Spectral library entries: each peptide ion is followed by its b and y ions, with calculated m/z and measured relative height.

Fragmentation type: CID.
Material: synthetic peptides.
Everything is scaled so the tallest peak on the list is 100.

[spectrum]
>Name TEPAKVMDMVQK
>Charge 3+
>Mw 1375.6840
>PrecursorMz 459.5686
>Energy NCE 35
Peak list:
(1102.527 1) (b10),(1049.548 1) (y9),(978.511 1) (y8),(872.418 1) (b8),(850.416 1) (y7),(757.391 1) (b7),(751.348 1) (y6),(638.325 1) (y11²⁺),(626.351 1) (b6),(620.307 1) (y5)
(615.797 1) (b11²⁺),(573.804 100) (y10²⁺),(551.767 1) (b10²⁺),(527.282 1) (b5),(525.278 1) (y9²⁺),(505.280 1) (y4),(502.233 1) (b9²⁺),(489.759 1) (y8²⁺),(436.713 1) (b8²⁺),(425.712 1) (y7²⁺)
(379.199 1) (b7²⁺),(376.177 1) (y6²⁺),(374.240 1) (y3),(328.150 1) (b3),(275.171 1) (y2),(264.145 1) (b5²⁺),(253.144 1) (y4²⁺),(231.098 12) (b2),(147.113 1) (y1)

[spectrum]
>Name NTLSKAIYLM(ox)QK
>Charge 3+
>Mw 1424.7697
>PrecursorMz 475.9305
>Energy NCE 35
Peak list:
(1210.686 1) (y10),(1151.613 1) (b10),(1097.602 1) (y9),(1010.570 1) (y8),(1004.578 1) (b9),(891.493 1) (b8),(882.475 1) (y7),(811.438 2) (y6),(728.430 6) (b7),(698.354 38) (y5)
(656.371 25) (y11²⁺),(640.339 3) (b11²⁺),(615.346 7) (b6),(605.847 100) (y10²⁺),(576.310 2) (b10²⁺),(549.305 39) (y9²⁺),(544.309 1) (b5),(535.291 27) (y4),(505.789 3) (y8²⁺),(502.792 2) (b9²⁺)
(446.250 5) (b8²⁺),(441.741 5) (y7²⁺),(422.207 14) (y3),(416.214 1) (b4),(406.223 6) (y6²⁺),(364.719 5) (b7²⁺),(349.681 24) (y5²⁺),(329.182 6) (b3),(308.177 1) (b6²⁺),(275.171 1) (y2)
(268.149 4) (y4²⁺),(216.098 21) (b2),(147.113 1) (y1),(138.089 1) (y2²⁺)

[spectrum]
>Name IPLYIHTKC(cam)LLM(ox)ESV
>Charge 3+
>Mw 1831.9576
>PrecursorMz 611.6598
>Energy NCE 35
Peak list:
(1509.744 1) (y12),(1346.681 1) (y11),(1239.692 1) (b10),(1233.597 1) (y10),(1126.608 1) (b9),(1096.538 2) (y9),(995.490 2) (y8),(966.577 1) (b8),(867.395 9) (y7),(860.444 100) (y14²⁺)
(858.447 32) (b14²⁺),(838.482 2) (b7),(814.931 39) (b13²⁺),(811.918 59) (y13²⁺),(755.376 10) (y12²⁺),(750.409 20) (b12²⁺),(737.434 5) (b6),(707.364 1) (y6),(676.892 15) (b11²⁺),(673.844 4) (y11²⁺)
(620.350 3) (b10²⁺),(617.302 1) (y10²⁺),(594.280 25) (y5),(563.807 16) (b9²⁺),(548.772 3) (y9²⁺),(498.249 3) (y8²⁺),(487.292 3) (b4),(483.792 3) (b8²⁺),(481.196 7) (y4),(419.745 1) (b7²⁺)
(369.221 2) (b6²⁺),(334.161 3) (y3),(324.228 2) (b3),(211.144 4) (b2),(205.118 4) (y2)

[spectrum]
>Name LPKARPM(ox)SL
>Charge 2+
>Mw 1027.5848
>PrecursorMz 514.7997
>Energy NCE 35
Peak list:
(915.508 3) (y8),(897.497 1) (b8),(818.455 15) (y7),(810.465 1) (b7),(690.360 19) (y6),(663.430 1) (b6),(619.323 4) (y5),(566.377 5) (b5),(463.222 5) (y4),(458.258 100) (y8²⁺)
(449.252 7) (b8²⁺),(409.731 62) (y7²⁺),(405.736 2) (b7²⁺),(366.169 1) (y3),(339.239 3) (b3),(332.219 1) (b6²⁺),(310.165 1) (y5²⁺),(219.134 1) (y2),(211.144 5) (b2)

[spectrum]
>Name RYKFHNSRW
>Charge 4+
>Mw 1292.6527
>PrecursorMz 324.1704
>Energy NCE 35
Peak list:
(846.437 1) (b6),(846.401 1) (y6),(732.394 1) (b5),(699.332 1) (y5),(595.335 1) (b4),(562.273 15) (y4),(545.289 6) (b8²⁺),(487.751 2) (y7²⁺),(467.238 1) (b7²⁺),(448.267 28) (b3)
(448.230 28) (y3),(423.722 76) (b6²⁺),(423.704 76) (y6²⁺),(379.858 1) (y8³⁺),(366.701 98) (b5²⁺),(363.862 100) (b8³⁺),(361.198 11) (y2),(350.170 11) (y5²⁺),(320.172 5) (b2),(311.828 4) (b7³⁺)
(298.171 4) (b4²⁺),(282.817 36) (b6³⁺),(282.805 36) (y6³⁺),(281.640 14) (y4²⁺),(244.803 40) (b5³⁺),(233.782 1) (y5³⁺),(224.637 3) (b3²⁺),(224.619 3) (y3²⁺),(205.097 7) (y1),(199.117 1) (b4³⁺)
(181.103 1) (y2²⁺),(160.589 1) (b2²⁺),(150.094 1) (b3³⁺)

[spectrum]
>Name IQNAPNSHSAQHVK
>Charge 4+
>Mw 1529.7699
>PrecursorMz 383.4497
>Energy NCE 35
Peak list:
(1020.486 1) (b10),(893.459 1) (y8),(862.417 1) (b8),(806.427 1) (y7),(725.358 1) (b7),(709.350 1) (y13²⁺),(692.839 1) (b13²⁺),(669.368 1) (y6),(645.321 1) (y12²⁺),(643.305 1) (b12²⁺)
(638.326 1) (b6),(588.299 8) (y11²⁺),(582.336 1) (y5),(552.781 100) (y10²⁺),(524.283 1) (b5),(511.299 2) (y4),(504.254 14) (y9²⁺),(475.228 1) (b9²⁺),(473.236 16) (y13³⁺),(447.233 7) (y8²⁺)
(430.550 27) (y12³⁺),(429.206 2) (b12³⁺),(427.230 4) (b4),(403.717 2) (y7²⁺),(392.535 8) (y11³⁺),(383.240 1) (y3),(368.856 13) (y10³⁺),(356.193 4) (b3),(335.188 3) (y6²⁺),(298.491 2) (y8³⁺)
(291.672 1) (y5²⁺),(269.480 2) (y7³⁺),(256.153 1) (y4²⁺),(246.181 1) (y2),(242.150 19) (b2),(192.124 1) (y3²⁺),(171.104 1) (y4³⁺),(147.113 1) (y1)

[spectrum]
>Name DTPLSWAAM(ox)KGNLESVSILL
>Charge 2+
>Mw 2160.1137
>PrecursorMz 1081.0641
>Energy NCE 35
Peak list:
(1916.942 2) (b18),(1803.858 1) (b17),(1734.909 4) (y16),(1716.826 15) (b16),(1647.877 1) (y15),(1617.758 5) (b15),(1530.726 15) (b14),(1461.798 5) (y14),(1401.683 17) (b13),(1390.761 5) (y13)
(1319.724 3) (y12),(1288.599 8) (b12),(1174.556 2) (b11),(1172.688 5) (y11),(1117.535 3) (b10),(1044.594 12) (y10),(1015.517 100) (b19²⁺),(989.440 11) (b9),(987.572 11) (y9),(973.027 10) (y18²⁺)
(958.975 29) (b18²⁺),(924.500 3) (y17²⁺),(902.433 11) (b17²⁺),(873.529 6) (y8),(858.917 15) (b16²⁺),(842.404 7) (b8),(824.442 5) (y15²⁺),(809.383 12) (b15²⁺),(771.367 5) (b7),(765.867 19) (b14²⁺)
(760.445 9) (y7),(731.403 1) (y14²⁺),(701.345 9) (b13²⁺),(700.330 5) (b6),(660.366 1) (y12²⁺),(644.803 4) (b12²⁺),(631.403 6) (y6),(587.782 1) (b11²⁺),(559.271 1) (b10²⁺),(544.370 1) (y5)
(514.251 2) (b5),(445.302 4) (y4),(427.219 2) (b4),(358.270 2) (y3),(314.135 1) (b3)